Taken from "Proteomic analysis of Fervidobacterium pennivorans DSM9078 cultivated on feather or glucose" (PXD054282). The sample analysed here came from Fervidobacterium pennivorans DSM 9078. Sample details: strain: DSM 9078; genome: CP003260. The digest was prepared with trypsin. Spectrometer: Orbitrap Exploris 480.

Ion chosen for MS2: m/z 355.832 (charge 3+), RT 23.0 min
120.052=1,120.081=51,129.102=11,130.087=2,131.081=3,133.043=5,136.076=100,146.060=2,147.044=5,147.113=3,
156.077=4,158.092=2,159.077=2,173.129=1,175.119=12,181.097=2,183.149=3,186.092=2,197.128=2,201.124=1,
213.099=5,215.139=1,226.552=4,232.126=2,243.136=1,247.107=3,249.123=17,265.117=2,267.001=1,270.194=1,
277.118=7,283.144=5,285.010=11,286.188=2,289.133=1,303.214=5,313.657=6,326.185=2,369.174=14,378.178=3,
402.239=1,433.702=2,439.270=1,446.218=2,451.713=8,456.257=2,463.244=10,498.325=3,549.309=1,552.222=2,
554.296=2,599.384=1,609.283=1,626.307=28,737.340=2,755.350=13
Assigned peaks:
175.119,y1
303.214,y2
463.244,y3
232.126,y3++
626.307,y4
313.657,y4++
755.350,y5
378.178,y5++
451.713,y6++
158.092,y1-NH3
286.188,y2-NH3
446.218,y3-NH3
609.283,y4-NH3
737.340,y5-H2O
369.174,y5-H2O++
283.144,a2
249.123,FE-CO internal
277.118,FE internal
289.133,C(cam)K internal
120.081,imm(F)
133.043,imm(C(cam))
136.076,imm(Y)
Ranked matches:
1. YFEYC(cam)KR | very high
Modified residues: carbamidomethylation on C5 | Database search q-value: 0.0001 | Protein match: Transcriptional regulator (Ferpe_0635, H9UB71) | Protein positions: 105-111 | Protein's organism: Fervidobacterium pennivorans | Neutral mass: 1064.474 Da | Order taken from the database: none